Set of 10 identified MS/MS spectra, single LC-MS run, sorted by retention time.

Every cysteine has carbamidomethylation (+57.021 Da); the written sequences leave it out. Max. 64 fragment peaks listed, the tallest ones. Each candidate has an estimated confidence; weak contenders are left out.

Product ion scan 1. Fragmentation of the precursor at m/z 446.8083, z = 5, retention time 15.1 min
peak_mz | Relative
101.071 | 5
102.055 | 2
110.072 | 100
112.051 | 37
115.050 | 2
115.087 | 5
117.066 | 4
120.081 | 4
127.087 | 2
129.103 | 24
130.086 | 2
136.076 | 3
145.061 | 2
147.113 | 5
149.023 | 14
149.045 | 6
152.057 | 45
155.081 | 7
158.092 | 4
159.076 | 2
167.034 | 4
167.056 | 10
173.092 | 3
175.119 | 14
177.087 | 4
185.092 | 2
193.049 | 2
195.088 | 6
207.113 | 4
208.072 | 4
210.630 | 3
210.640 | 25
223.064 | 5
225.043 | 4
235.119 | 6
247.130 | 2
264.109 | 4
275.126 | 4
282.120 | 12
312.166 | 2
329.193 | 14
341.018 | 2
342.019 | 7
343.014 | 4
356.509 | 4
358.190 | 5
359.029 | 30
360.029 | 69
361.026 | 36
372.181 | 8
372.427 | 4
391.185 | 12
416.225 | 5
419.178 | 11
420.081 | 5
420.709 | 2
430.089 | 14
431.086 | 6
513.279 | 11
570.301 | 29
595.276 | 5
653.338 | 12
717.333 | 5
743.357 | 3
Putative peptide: SGHHPGLGPHGGGGGGGHM[Oxidation]GPSPGR [0.90]
Marked peaks:
110.07 → Imm-H
570.30 → y6
175.12 → y1
329.19 → y3
653.34 → y7-64
391.19 → a4
282.12 → b3
419.18 → b4
513.28 → y5
372.18 → b8^2
717.33 → y7
416.23 → y4
264.11 → b3-18
158.09 → y1-17
117.07 → a2
743.36 → b8
312.17 → y3-17
145.06 → b2
420.71 → b9^2

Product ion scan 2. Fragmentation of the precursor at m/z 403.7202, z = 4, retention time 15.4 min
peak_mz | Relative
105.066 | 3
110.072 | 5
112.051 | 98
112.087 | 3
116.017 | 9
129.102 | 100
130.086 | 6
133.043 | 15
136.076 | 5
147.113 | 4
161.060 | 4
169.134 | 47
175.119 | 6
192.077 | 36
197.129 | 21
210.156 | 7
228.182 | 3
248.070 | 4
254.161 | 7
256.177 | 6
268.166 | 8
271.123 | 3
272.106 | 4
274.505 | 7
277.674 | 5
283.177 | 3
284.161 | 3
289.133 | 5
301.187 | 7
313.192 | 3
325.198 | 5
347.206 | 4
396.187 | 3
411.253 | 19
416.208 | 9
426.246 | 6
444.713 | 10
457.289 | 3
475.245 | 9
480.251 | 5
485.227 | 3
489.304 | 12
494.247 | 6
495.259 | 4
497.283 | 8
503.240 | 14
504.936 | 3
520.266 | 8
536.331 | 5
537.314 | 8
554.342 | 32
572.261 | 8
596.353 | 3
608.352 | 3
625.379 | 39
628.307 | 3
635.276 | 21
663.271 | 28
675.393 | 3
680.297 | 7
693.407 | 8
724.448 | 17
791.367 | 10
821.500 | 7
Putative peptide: RVCSCKPVAPRPGK [0.99]
Marked peaks:
129.10 → y1-18
625.38 → y6
554.34 → y5
663.27 → b5
635.28 → a5
411.25 → y8^2
724.45 → y7
133.04 → Imm-C(cam)
503.24 → b4
444.71 → b7^2
791.37 → b6
416.21 → b3
475.25 → a4
268.17 → int(PVA)
537.31 → y5-17
301.19 → y3
274.51 → y8^3
821.50 → y8
256.18 → b2
494.25 → b8^2
130.09 → y1-17
325.20 → int(APR)
277.67 → y5^2
147.11 → y1
228.18 → a2
313.19 → y6^2
485.23 → b4-18
284.16 → y3-17
457.29 → y4
112.09 → Imm-R-17
608.35 → y6-17
396.19 → b6^2
283.18 → y3-18

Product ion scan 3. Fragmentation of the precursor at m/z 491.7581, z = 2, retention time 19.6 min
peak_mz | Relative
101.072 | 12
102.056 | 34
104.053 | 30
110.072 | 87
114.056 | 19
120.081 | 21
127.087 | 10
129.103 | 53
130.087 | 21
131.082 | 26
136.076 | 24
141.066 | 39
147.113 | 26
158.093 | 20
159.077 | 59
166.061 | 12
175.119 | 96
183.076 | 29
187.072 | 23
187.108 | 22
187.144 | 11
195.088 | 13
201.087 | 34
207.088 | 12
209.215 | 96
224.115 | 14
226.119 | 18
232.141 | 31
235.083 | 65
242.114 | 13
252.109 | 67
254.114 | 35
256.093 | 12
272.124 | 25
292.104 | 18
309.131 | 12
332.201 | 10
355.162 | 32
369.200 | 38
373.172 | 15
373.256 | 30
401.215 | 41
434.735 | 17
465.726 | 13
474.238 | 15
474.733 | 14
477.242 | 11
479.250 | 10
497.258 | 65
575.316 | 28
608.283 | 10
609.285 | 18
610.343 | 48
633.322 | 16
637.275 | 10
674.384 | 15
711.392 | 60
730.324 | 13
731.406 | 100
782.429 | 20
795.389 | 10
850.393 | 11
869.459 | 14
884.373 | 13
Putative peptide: [Acetyl]-ASATIQHGR [0.99]
Marked peaks:
175.12 → y1
110.07 → Imm-H
497.26 → y4
711.39 → y6
610.34 → y5
369.20 → y3
254.11 → b3-18
201.09 → b2
355.16 → b4-18
232.14 → y2
183.08 → b2-18
272.12 → b3
158.09 → y1-17
782.43 → y7
114.06 → b1
373.17 → b4
869.46 → y8
101.07 → Imm-Q
479.25 → y4-18

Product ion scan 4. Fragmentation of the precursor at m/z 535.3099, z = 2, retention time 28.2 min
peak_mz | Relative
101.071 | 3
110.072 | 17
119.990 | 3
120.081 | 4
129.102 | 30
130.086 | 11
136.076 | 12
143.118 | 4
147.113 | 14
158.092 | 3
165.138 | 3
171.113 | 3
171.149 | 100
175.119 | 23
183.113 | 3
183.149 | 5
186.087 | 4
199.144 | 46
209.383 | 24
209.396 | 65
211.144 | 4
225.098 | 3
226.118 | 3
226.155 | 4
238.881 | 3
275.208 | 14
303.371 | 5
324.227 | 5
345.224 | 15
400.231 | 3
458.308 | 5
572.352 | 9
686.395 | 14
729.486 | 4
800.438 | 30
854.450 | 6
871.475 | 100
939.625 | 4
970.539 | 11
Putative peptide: VVANNNLGLR [0.99]
Marked peaks:
171.15 → a2
871.48 → y8
199.14 → b2
800.44 → y7
175.12 → y1
345.22 → y3
686.40 → y6
970.54 → y9
572.35 → y5
854.45 → y8-17
458.31 → y4
186.09 → int(AN)
143.12 → int(VA-28)
158.09 → y1-17
171.11 → int(VA)

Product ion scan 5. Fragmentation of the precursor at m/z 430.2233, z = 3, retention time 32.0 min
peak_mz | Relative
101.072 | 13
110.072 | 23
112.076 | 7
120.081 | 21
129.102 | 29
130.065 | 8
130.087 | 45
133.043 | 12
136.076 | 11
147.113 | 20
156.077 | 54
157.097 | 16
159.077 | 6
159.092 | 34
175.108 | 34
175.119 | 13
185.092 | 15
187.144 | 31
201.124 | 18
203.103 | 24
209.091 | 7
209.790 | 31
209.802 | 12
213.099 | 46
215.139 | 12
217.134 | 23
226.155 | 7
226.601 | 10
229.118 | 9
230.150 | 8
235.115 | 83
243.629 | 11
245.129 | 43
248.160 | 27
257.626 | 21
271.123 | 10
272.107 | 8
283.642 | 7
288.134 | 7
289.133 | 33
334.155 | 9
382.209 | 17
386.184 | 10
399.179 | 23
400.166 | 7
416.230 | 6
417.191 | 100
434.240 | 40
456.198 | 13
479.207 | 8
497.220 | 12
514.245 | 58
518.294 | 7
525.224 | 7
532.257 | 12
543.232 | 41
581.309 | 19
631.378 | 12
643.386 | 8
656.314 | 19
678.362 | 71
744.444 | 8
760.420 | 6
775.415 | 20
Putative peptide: CKQPPPFWTK [0.99]
Marked peaks:
417.19 → b3
678.36 → y5
514.25 → b4
130.09 → y1-17
245.13 → int(PF)
434.24 → y3
159.09 → Imm-W
289.13 → b2
129.10 → y1-18
248.16 → y2
217.13 → int(PF-28)
399.18 → b3-18
257.63 → b4^2
120.08 → Imm-F
775.42 → y6
147.11 → y1
581.31 → y4
101.07 → Imm-Q
532.26 → int(PFWT)
497.22 → b4-17
133.04 → a1
271.12 → b2-18
334.16 → int(FW)
230.15 → y2-18
272.11 → b2-17
288.13 → int(WT)
400.17 → b3-17
416.23 → y3-18

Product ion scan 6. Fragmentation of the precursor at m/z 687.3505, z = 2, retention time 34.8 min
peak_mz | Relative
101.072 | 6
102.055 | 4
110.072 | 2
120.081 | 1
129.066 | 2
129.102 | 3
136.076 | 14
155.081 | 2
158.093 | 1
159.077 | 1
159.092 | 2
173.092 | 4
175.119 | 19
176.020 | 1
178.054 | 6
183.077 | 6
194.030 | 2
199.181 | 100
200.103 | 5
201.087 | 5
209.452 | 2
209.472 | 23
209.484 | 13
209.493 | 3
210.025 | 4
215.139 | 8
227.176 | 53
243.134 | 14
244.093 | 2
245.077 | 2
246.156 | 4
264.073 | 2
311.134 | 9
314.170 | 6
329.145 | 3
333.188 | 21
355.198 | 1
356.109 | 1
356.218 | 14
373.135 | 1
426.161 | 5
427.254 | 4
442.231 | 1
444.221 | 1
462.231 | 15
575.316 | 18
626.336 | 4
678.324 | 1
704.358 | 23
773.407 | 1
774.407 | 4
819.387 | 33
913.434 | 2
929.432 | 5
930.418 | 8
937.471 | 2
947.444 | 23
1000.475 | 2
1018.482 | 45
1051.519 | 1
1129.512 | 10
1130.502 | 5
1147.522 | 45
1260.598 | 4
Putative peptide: LLEAQDELESAR [0.99]
Marked peaks:
199.18 → a2
227.18 → b2
1147.52 → y10
1018.48 → y9
819.39 → y7
704.36 → y6
947.44 → y8
333.19 → y3
175.12 → y1
575.32 → y5
462.23 → y4
356.22 → b3
243.13 → int(LE)
1129.51 → y10-18
311.13 → int(EAQ-18)
215.14 → int(LE-28)
930.42 → y8-17
101.07 → Imm-Q
183.08 → int(EA-18)
314.17 → int(LEA)
200.10 → int(AQ)
201.09 → int(EA)
1130.50 → y10-17
929.43 → y8-18
102.06 → Imm-E
427.25 → b4
246.16 → y2
1260.60 → y11
173.09 → int(EA-28)
329.15 → int(EAQ)
1000.48 → y9-18
245.08 → int(DE)
244.09 → int(QD)
159.08 → int(SA)
373.14 → int(QDE)
158.09 → y1-17
444.22 → y4-18
442.23 → int(LEAQ)

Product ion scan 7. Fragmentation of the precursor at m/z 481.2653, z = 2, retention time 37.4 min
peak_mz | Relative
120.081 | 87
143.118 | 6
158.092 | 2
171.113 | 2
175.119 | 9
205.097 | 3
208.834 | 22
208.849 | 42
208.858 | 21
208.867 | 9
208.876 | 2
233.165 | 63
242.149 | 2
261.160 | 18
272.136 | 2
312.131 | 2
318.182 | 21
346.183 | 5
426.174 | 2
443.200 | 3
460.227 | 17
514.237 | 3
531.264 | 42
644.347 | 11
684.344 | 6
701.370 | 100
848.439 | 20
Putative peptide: LFGLANGNR [0.99]
Marked peaks:
701.37 → y7
120.08 → Imm-F
233.17 → a2
531.26 → y5
318.18 → b3
848.44 → y8
261.16 → b2
460.23 → y4
644.35 → y6
175.12 → y1
684.34 → y7-17
143.12 → int(GL-28)
346.18 → y3
443.20 → y4-17
205.10 → int(FG)
514.24 → y5-17
272.14 → y2-17
242.15 → int(GLA)
158.09 → y1-17
171.11 → int(GL)

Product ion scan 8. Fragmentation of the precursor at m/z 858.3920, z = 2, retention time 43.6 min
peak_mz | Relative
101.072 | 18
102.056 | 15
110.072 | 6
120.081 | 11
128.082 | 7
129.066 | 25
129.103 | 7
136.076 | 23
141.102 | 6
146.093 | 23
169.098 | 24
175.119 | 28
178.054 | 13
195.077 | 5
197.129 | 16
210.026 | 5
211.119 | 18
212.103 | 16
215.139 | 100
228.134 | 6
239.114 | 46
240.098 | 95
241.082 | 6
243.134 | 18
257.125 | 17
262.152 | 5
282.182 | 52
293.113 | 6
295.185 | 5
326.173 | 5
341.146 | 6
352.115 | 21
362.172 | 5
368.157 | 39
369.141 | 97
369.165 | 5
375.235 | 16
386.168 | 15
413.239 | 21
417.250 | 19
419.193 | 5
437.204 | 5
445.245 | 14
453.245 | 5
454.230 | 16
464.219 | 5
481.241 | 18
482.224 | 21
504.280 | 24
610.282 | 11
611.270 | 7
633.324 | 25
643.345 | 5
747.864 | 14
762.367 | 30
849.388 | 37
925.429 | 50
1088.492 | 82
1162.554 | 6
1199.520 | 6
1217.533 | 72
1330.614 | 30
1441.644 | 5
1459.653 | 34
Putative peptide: QQEIEYYEEELSR [0.99]
Marked peaks:
215.14 → int(EI-28)
369.14 → b3-17
240.10 → b2-17
1088.49 → y8
1217.53 → y9
925.43 → y7
239.11 → b2-18
368.16 → b3-18
849.39 → p-18^2
1459.65 → y11
762.37 → y6
1330.61 → y10
175.12 → y1
633.32 → y5
504.28 → y4
136.08 → Imm-Y
482.22 → b4-17
243.13 → int(EI)
101.07 → a1
481.24 → b4-18
257.13 → b2
375.24 → y3
386.17 → b3
102.06 → Imm-E
610.28 → b5-18
611.27 → b5-17
1199.52 → y9-18
293.11 → int(EY)
262.15 → y2
1441.64 → y11-18

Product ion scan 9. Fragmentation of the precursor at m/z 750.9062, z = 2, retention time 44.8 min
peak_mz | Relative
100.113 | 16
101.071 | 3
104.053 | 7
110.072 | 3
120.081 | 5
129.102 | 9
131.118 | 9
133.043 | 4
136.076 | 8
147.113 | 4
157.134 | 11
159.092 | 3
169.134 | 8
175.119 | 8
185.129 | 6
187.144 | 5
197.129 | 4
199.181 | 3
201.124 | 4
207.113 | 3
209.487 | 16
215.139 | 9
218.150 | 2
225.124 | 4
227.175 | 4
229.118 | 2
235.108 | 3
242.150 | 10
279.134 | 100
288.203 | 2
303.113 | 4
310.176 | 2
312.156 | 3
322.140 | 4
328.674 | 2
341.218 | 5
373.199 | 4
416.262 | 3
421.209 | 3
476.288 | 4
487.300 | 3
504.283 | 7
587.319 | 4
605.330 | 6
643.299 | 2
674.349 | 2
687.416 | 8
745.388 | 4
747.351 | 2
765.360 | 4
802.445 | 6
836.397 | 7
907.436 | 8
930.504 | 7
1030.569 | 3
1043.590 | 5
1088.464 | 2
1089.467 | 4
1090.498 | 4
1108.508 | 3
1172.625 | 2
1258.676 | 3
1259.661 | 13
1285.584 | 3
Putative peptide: LQSELQDSLAQLR [0.99]
Marked peaks:
1259.66 → y11
242.15 → b2
175.12 → y1
687.42 → y6
930.50 → y8
802.45 → y7
1043.59 → y9
225.12 → b2-17
101.07 → Imm-Q
312.16 → b3-17
416.26 → y3
487.30 → y4
1172.63 → y10
288.20 → y2

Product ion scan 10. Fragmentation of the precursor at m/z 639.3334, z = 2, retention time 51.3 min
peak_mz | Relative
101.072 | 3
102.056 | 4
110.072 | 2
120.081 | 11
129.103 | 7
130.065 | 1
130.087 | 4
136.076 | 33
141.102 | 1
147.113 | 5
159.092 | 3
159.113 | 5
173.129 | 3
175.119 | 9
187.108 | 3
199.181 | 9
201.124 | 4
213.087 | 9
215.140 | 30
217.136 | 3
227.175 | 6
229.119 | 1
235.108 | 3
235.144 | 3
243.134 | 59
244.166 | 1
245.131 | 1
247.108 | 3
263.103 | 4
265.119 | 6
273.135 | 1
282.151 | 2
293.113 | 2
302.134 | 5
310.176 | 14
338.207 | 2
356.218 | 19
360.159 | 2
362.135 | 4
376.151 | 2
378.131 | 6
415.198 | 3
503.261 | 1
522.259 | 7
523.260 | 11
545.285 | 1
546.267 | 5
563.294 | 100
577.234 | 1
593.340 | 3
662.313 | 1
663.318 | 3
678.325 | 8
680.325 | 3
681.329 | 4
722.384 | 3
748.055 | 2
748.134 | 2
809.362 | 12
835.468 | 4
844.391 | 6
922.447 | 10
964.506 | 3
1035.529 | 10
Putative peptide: IELLMDPGSFR [0.99]
Marked peaks:
563.29 → y5
243.13 → b2
215.14 → a2
356.22 → b3
809.36 → y7
120.08 → Imm-F
922.45 → y8
1035.53 → y9
199.18 → int(LL-28)
213.09 → int(DP)
175.12 → y1
678.33 → y6
227.18 → int(LL)
546.27 → y5-17
102.06 → Imm-E
235.11 → int(SF)
217.14 → int(LM-28)
338.21 → b3-18
360.16 → int(LMD)
282.15 → y5^2
245.13 → int(LM)
545.29 → y5-18

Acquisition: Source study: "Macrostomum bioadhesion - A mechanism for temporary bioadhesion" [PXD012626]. Organism: Macrostomum lignano. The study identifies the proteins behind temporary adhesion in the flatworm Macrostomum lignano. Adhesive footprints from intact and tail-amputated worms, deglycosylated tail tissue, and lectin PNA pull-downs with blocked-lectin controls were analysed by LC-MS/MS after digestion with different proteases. Sample details: strain: DV1; material: tail tissue; extract: deglycosylated. Cleaved with trypsin. How were the spectra acquired? On Q Exactive, using HCD.